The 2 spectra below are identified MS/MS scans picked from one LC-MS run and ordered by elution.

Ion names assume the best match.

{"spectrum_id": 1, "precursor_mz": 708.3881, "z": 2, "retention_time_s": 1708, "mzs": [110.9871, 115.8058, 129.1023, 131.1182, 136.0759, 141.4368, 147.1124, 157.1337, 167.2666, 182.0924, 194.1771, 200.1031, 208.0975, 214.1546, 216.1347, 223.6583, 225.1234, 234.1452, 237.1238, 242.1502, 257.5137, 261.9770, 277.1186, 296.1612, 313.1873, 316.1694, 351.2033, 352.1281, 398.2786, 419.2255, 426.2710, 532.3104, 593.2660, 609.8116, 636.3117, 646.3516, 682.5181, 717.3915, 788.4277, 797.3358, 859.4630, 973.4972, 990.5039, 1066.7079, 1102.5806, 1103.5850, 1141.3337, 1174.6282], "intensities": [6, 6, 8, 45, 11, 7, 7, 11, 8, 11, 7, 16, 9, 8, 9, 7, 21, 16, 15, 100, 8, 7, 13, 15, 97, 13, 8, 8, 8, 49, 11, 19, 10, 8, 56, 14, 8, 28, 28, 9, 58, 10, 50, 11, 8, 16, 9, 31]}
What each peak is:
b2: 242.1502
b3: 313.1873
y9: 859.4630
y10: 990.5039
y4: 419.2255
y12: 1174.6282
y8: 788.4277
y7: 717.3915
b2-NH3: 225.1234
y5: 532.3104
y11: 1103.5850
y2: 234.1452
internal-QA: 200.1031
b3-NH3: 296.1612
y6: 646.3516
internal-ALM: 316.1694
b4: 426.2710
y2-H2O: 216.1347
a4: 398.2786
y1-H2O: 129.1023
a2: 214.1546
y1: 147.1124
Potential peptides:
1) IQALMAAANIGQSK (prob. 99%)
Formula: C60H106N18O19S
Monoisotopic mass: 1414.7602 Da
Precursor error: +1.0 ppm

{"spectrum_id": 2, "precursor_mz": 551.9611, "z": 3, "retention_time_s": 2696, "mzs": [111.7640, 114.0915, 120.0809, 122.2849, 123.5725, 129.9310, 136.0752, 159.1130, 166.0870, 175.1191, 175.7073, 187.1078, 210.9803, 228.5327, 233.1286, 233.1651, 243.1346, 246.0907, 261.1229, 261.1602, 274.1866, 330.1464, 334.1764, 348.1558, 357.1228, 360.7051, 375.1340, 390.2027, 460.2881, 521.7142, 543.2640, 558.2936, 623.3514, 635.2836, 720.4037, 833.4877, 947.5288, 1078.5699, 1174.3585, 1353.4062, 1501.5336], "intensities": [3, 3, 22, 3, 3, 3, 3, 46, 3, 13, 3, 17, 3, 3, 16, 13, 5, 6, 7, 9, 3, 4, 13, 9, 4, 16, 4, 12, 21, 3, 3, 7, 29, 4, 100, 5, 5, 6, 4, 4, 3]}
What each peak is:
y6: 720.4037
a2: 159.1130
y5: 623.3514
imm F: 120.0809
y4: 460.2881
b2: 187.1078
y6^2: 360.7051
internal-PY-CO: 233.1286
y1: 175.1191
b3: 334.1764
internal-FL-CO: 233.1651
internal-FLE: 390.2027
internal-PYS: 348.1558
internal-FL: 261.1602
internal-PY: 261.1229
b5-H2O: 558.2936
internal-MN: 246.0907
y9: 1078.5699
y7: 833.4877
y8: 947.5288
internal-LE: 243.1346
internal-EMN: 375.1340
internal-PYS-H2O: 330.1464
internal-EMN-H2O: 357.1228
imm Y: 136.0752
y2: 274.1866
Potential peptides:
1) SVFLEMNIPYSVVR (prob. 99%)
Formula: C76H120N18O21S
Monoisotopic mass: 1652.8596 Da
Precursor error: +1.1 ppm

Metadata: The digestion used trypsin. Acquisition instrument: Q Exactive.